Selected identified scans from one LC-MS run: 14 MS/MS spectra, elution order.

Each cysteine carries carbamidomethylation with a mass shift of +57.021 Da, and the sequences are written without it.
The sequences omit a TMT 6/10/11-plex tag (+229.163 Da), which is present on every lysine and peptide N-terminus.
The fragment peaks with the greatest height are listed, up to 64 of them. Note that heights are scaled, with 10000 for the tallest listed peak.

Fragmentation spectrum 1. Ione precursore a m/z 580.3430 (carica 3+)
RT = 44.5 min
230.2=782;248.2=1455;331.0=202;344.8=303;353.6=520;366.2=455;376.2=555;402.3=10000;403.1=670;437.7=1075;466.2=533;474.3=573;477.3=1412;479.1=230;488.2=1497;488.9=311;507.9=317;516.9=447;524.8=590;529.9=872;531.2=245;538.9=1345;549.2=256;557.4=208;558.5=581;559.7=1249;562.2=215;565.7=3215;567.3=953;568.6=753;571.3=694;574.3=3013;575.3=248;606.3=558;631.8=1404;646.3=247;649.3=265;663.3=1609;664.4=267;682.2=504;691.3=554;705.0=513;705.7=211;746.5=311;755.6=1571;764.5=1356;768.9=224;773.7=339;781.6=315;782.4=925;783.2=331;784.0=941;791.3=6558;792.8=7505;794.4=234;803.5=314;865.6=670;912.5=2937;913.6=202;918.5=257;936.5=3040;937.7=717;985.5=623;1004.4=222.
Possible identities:
#1 TKDATTGETK	almost certain, 99%
Peak labels:
y1 +K 376.2
y2 +T 477.3
y3 +E 606.3
y4 +G 663.3
y5 +T 764.5
y6 +T 865.6
y7 +A 936.5
y9++ +KD 705.0
b3 +TKD 803.5
b3++ 402.3
b4++ +A 437.7
b5++ +T 488.2
b6++ +T 538.9
b7++ +G 567.3
b8++ +E 631.8
b6-H2O++ 529.9
p-H2O+++ 574.3
y4 isotope 664.4

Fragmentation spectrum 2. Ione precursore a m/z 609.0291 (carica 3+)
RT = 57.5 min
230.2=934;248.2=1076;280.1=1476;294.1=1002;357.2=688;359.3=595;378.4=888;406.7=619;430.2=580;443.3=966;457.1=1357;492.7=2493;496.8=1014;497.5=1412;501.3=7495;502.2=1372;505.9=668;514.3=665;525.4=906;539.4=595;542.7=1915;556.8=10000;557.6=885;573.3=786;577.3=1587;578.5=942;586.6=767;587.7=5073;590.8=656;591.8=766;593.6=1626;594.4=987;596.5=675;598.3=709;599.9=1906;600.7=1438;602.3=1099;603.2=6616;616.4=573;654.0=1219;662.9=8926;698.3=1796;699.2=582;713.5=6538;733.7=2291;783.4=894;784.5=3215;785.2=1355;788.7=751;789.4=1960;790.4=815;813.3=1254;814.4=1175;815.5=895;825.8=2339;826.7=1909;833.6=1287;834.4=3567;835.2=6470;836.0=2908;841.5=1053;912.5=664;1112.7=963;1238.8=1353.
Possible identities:
#1 KPAGTAQPDAALAR	almost certain, 99%
Peak labels:
y3 +LAR 359.3
y4 +A 430.2
y5 +A 501.3
y6 +D 616.4
y7 +P 713.5
y7++ 357.2
y8 +Q 841.5
y9 +A 912.5
y9++ 457.1
y13 1238.8
b1 +K 587.7
b3++ +PA 378.4
b7 1112.7
b7++ 556.8
b9++ +PD 662.9
y6-H2O 598.3
b8-H2O++ 596.5
b9-H2O++ 654.0
p-H2O+++ 603.2
y5 isotope 502.2

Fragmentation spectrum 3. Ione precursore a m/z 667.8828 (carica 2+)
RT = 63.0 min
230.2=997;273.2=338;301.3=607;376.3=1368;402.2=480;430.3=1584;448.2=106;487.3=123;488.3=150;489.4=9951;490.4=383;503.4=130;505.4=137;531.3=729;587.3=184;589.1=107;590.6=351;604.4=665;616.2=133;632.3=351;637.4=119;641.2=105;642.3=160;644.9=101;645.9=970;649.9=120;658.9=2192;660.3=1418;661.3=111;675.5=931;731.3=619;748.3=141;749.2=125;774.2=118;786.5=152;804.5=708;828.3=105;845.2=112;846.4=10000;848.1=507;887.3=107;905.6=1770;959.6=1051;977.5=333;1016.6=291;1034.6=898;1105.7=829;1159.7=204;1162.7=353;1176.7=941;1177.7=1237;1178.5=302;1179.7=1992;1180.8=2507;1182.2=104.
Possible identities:
#1 AETEADLK	almost certain, 99%
Peak labels:
y1 +K 376.3
y2 +L 489.4
y3 +D 604.4
y4 +A 675.5
y5 +E 804.5
y6 +T 905.6
y7 +E 1034.6
b1 +A 301.3
b2 +E 430.3
b3 +T 531.3
b4 +E 660.3
b5 +A 731.3
b6 +D 846.4
b7 +L 959.6
y7-H2O 1016.6
a1 273.2
a2 402.2
a4 632.3
p-H2O++ 658.9
y2 isotope 490.4
b4 isotope 661.3

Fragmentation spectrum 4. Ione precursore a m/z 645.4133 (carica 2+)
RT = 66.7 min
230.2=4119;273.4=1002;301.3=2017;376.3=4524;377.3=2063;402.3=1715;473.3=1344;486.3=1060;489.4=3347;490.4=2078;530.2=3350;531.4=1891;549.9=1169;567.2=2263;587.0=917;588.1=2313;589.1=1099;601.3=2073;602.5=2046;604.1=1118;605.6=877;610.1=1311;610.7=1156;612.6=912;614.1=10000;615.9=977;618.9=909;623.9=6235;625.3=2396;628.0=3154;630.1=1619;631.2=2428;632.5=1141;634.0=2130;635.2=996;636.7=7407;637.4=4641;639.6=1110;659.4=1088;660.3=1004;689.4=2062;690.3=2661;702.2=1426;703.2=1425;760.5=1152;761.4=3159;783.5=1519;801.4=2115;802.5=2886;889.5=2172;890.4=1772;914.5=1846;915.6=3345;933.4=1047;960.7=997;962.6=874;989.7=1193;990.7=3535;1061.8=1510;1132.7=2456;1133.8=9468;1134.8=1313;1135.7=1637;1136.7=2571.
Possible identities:
#1 ATQATVLK	almost certain, 99%
Peak labels:
y1 +K 376.3
y2 +L 489.4
y4 +TV 689.4
y5 +A 760.5
y7 +TQ 989.7
b1 +A 301.3
b2 +T 402.3
b3 +Q 530.2
b4 +A 601.3
b5 +T 702.2
b6 +V 801.4
b7 +L 914.5
b6-H2O 783.5
p-H2O++ 636.7

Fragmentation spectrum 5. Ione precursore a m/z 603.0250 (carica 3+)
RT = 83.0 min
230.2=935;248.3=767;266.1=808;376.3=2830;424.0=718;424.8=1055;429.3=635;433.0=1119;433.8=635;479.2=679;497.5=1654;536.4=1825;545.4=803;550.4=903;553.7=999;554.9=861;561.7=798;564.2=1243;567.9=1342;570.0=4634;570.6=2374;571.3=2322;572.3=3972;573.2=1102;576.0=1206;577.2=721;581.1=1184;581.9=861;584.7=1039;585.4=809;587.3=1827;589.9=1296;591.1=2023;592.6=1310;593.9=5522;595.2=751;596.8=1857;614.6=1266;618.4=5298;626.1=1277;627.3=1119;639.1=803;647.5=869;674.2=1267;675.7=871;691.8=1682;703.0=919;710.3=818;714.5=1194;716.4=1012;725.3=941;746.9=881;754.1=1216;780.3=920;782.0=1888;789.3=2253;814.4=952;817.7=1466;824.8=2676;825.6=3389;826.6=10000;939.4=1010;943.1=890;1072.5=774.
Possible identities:
#1 AGVDIEEMKK	almost certain, 99%
Peak labels:
y1 +K 376.3
y3++ +MK 433.0
y5++ +EE 561.7
y6++ +I 618.4
y7++ +D 675.7
y8++ +V 725.3
y9++ +G 754.1
b4 572.3
b6 +IE 814.4
a3 429.3
b4 isotope 573.2

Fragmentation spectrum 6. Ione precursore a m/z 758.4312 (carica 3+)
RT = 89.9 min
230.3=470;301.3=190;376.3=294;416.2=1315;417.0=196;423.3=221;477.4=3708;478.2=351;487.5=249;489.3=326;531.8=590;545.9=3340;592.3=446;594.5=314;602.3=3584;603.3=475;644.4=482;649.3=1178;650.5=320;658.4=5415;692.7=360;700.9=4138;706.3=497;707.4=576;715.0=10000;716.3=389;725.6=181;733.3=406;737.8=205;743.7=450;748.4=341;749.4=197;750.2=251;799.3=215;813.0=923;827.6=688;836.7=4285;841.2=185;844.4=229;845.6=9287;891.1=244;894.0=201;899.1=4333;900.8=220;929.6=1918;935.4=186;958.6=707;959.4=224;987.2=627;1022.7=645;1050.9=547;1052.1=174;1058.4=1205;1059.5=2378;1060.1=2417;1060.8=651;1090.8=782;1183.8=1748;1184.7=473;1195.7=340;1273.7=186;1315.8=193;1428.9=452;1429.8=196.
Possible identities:
#1 ADADMKPQIPVGDTK	almost certain, 99%
Peak labels:
y1 +K 376.3
y2 +T 477.4
y4 +GD 649.3
y5 +V 748.4
y6 +P 845.6
y6++ 423.3
y7 +I 958.6
y9 +PQ 1183.8
y11++ +MK 836.7
y12++ +D 894.0
y13++ +A 929.6
y14++ +D 987.2
b2 +AD 416.2
b4 +AD 602.3
b5 +M 733.3
b6++ +K 545.9
b7++ +P 594.5
b8 +Q 1315.8
b8++ 658.4
b9 +I 1428.9
b9++ 715.0
b11++ +PV 813.0
b13++ +GD 899.1
y2 isotope 478.2
b4 isotope 603.3
y4 isotope 650.5
y5 isotope 749.4
y7 isotope 959.4
y9 isotope 1184.7
b9 isotope 1429.8

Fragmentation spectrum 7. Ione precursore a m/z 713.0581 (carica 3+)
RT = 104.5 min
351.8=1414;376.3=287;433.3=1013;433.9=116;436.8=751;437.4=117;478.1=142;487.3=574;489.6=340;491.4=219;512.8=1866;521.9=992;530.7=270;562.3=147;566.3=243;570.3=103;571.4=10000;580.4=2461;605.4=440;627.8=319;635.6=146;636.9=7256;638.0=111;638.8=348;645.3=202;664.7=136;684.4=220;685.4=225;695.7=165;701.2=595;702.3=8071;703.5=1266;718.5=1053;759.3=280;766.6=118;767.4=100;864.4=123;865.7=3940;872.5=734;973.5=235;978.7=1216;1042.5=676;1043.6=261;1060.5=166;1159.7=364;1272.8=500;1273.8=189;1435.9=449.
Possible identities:
#1 QASENITSVLYPNDK	almost certain, 99%
Peak labels:
y1 +K 376.3
y2 +D 491.4
y3 +N 605.4
y4 +P 702.3
y4++ 351.8
y5 +Y 865.7
y5++ 433.3
y6 +L 978.7
b4 645.3
b6 +NI 872.5
b6++ 436.8
b7 +T 973.5
b7++ 487.3
b9 +SV 1159.7
b9++ 580.4
b10 +L 1272.8
b10++ 636.9
b11 +Y 1435.9
b11++ 718.5
y4-H2O 684.4
b8-H2O++ 521.9
b9-H2O++ 571.4
b10 isotope 1273.8

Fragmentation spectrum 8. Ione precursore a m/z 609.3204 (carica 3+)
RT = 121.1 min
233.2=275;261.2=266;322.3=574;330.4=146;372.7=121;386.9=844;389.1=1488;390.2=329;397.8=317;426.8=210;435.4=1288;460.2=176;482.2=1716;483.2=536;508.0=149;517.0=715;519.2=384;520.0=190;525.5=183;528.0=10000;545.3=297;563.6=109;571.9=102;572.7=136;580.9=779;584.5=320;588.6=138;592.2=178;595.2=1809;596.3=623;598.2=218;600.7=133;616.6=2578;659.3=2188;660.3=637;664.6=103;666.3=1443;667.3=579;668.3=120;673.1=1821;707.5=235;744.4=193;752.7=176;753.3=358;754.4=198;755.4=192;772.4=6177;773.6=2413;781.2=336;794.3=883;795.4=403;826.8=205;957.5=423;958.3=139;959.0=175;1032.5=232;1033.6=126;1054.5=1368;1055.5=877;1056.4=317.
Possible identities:
#1 VTDNLPYQALCFR	almost certain, 99%
Peak labels:
y2 +FR 322.3
y3 +C 482.2
y4 +L 595.2
y5 +A 666.3
y6 +Q 794.3
y6++ 397.8
y7 +Y 957.5
y8 +P 1054.5
y8++ 528.0
y9++ +L 584.5
b3 +VTD 545.3
b4 +N 659.3
b5 +L 772.4
b5++ 386.9
b6++ +P 435.4
b7 +Y 1032.5
b7++ 517.0
b8++ +Q 580.9
b9++ +A 616.6
b10++ +L 673.1
y3 isotope 483.2
y4 isotope 596.3
b4 isotope 660.3
y5 isotope 667.3
b5 isotope 773.6
y6 isotope 795.4
y7 isotope 958.3
b7 isotope 1033.6
y8 isotope 1055.5

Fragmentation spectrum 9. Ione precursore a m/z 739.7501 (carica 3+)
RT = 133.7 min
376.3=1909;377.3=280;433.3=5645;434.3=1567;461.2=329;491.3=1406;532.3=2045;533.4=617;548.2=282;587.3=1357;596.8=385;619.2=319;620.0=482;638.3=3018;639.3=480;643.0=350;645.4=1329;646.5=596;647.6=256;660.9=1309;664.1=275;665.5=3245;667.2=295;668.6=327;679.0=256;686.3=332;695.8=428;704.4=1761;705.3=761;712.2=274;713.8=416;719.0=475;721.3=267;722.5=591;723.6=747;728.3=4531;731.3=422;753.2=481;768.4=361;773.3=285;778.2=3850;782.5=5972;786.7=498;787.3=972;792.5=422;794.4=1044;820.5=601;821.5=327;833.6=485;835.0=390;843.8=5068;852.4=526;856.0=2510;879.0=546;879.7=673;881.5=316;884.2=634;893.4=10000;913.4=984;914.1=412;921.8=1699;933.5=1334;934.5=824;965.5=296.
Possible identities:
#1 LGTYGVISGCSTFLVGK	almost certain, 99%
Peak labels:
y1 +K 376.3
y2 +G 433.3
y3 +V 532.3
y4 +L 645.4
y6 +TF 893.4
y10++ 643.0
b5 721.3
b6 +V 820.5
b7 +I 933.5
b13++ 787.3
b14++ +L 843.8
b16++ +VG 921.8
b12-H2O++ or b5-NH3 704.4
y1 isotope 377.3
y2 isotope 434.3
y3 isotope 533.4
y4 isotope 646.5
b6 isotope 821.5
b7 isotope 934.5

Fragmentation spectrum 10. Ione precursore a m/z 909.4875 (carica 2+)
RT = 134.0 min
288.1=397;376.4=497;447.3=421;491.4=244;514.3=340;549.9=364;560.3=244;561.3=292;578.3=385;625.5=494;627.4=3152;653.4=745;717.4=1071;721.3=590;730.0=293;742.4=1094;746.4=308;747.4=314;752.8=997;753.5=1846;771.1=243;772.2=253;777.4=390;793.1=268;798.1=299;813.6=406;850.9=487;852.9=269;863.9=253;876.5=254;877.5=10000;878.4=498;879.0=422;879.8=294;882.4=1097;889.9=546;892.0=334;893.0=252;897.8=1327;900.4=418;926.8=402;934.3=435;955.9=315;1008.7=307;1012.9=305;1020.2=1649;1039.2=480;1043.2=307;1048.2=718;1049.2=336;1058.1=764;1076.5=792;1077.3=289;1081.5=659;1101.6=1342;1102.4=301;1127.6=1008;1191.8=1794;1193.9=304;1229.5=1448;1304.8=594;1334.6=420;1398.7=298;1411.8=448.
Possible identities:
#1 LM[Oxidation]AGVPFDDIPELR	highly likely, 90%
Peak labels:
y2 +LR 288.1
y4 +PE 514.3
y5 +I 627.4
y6 +D 742.4
y9 +PFD 1101.6
b3 +LM[Oxidation]A 561.3
b5 +GV 717.4
b8 +PFD 1076.5
b9 +D 1191.8
b10 +I 1304.8
b8 isotope 1077.3
y9 isotope 1102.4

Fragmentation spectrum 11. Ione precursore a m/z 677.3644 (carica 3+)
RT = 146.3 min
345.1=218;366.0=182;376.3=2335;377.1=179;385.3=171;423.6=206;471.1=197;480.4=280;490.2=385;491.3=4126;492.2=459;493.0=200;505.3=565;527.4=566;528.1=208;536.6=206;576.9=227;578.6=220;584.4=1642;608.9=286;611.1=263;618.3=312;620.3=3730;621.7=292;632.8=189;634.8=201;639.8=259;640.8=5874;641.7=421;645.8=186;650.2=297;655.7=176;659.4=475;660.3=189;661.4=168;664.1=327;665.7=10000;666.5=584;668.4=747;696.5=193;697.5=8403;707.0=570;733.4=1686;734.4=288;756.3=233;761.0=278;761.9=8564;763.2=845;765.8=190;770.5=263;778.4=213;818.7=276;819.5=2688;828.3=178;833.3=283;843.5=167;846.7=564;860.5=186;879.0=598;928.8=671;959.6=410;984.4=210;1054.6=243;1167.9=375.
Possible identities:
#1 SPNDLDLSVELLCAVR	highly likely, 90%
Peak labels:
y3 +AVR 345.1
y4 +C 505.3
y5 +L 618.3
y8 +VEL 959.6
y8++ 480.4
b5 756.3
b7 +DL 984.4
b11++ 707.0
b14++ +LCA 879.0

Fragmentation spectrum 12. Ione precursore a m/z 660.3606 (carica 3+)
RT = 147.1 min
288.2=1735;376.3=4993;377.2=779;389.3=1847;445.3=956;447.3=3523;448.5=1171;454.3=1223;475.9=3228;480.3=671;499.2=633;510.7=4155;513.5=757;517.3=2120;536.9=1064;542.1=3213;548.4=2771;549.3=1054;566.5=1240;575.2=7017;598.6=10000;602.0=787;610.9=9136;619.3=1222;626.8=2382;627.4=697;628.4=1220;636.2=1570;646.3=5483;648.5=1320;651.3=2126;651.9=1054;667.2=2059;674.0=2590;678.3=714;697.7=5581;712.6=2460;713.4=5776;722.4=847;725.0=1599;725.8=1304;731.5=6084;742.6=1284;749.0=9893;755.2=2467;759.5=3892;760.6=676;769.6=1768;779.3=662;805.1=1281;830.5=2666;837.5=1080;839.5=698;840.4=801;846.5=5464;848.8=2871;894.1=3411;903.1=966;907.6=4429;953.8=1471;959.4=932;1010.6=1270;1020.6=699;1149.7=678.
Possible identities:
#1 VSFDTQLEAIEQTLR	almost certain, 99%
Peak labels:
y2 +LR 288.2
y3 +T 389.3
y4 +Q 517.3
y5 +E 646.3
y6 +I 759.5
y7 +A 830.5
y8 +E 959.4
y8++ 480.3
y9++ +L 536.9
y11++ +TQ 651.3
b4 678.3
b5 +T 779.3
b6 +Q 907.6
b7 +L 1020.6
b7++ 510.7
b8 +E 1149.7
b8++ 575.2
b9++ +A 610.9
b10++ +I 667.2
b13++ +EQT 846.5
b14++ +L 903.1
y4-H2O 499.2
y5-H2O 628.4
b8-H2O++ 566.5
b9-H2O++ 602.0
b13-H2O++ 837.5
b14-H2O++ 894.1
y6 isotope 760.6

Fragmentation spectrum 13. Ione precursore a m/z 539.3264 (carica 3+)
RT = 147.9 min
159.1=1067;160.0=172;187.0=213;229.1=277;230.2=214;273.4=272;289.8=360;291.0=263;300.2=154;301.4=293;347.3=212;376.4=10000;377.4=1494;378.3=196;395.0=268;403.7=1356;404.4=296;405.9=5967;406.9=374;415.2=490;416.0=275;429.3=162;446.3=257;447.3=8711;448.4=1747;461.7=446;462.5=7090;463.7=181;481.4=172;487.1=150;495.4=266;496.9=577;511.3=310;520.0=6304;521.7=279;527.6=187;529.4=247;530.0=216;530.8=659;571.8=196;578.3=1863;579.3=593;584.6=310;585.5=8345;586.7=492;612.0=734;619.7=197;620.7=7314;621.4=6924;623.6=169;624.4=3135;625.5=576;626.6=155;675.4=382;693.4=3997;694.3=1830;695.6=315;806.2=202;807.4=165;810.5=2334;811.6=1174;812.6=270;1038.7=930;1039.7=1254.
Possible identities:
#1 APLLWLDMAK	almost certain, 99%
Peak labels:
y1 +K 376.4
y2 +A 447.3
y3 +M 578.3
y3++ 289.8
y4 +D 693.4
y4++ 347.3
y5++ +L 403.7
y6++ +W 496.9
b1 +A 301.4
b3 +PL 511.3
b4 +L 624.4
b5 +W 810.5
b5++ 405.9
b6++ +L 462.5
b7 +D 1038.7
b7++ 520.0
b8++ +M 585.5
b9++ +A 620.7
y4-H2O 675.4
b9-H2O++ 612.0
imm W 159.1
y1 isotope 377.4
y2 isotope 448.4
y3 isotope 579.3
b4 isotope 625.5
y4 isotope 694.3
b5 isotope 811.6

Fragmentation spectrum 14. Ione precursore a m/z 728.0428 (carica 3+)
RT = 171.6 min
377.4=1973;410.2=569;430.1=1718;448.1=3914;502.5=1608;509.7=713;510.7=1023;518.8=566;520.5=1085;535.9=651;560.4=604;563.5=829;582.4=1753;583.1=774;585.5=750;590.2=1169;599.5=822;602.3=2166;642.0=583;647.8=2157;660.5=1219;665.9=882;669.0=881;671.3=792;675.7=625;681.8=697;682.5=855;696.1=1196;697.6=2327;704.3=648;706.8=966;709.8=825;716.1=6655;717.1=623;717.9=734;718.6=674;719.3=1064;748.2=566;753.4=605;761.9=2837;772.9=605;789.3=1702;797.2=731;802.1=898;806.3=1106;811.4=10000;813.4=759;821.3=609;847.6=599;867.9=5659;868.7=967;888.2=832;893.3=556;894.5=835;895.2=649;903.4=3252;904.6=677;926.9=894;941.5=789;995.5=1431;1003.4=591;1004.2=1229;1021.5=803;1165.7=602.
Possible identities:
#1 LETMDALCMVEVLATTR	almost certain, 99%
Peak labels:
y3 +TTR 377.4
y4 +A 448.1
y6 +VL 660.5
y7 +E 789.3
y9++ +MV 510.7
y10++ +C 590.2
y12++ +AL 682.5
b4 704.3
b7 +DAL 1003.4
b8++ +C 582.4
b9++ +M 647.8
b10++ +V 697.6
b11++ +E 761.9
b12++ +V 811.4
b13++ +L 867.9
b14++ +A 903.4
b14-H2O++ 894.5
b16-H2O++ 995.5

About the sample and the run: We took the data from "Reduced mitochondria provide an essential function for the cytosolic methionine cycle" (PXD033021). The sample originates from Paratrimastix pyriformis. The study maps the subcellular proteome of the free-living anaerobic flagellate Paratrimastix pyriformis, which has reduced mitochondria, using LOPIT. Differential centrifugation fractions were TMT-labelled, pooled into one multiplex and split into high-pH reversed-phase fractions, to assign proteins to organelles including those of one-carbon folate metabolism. Experimental condition: material: cells; tmt channels: differential centrifugation subcellular fractions (LOPIT). Proteins were digested with trypsin. Instrument and fragmentation method: Orbitrap Fusion, CID. Fragments were measured at unit resolution, so match them within 0.5 m/z.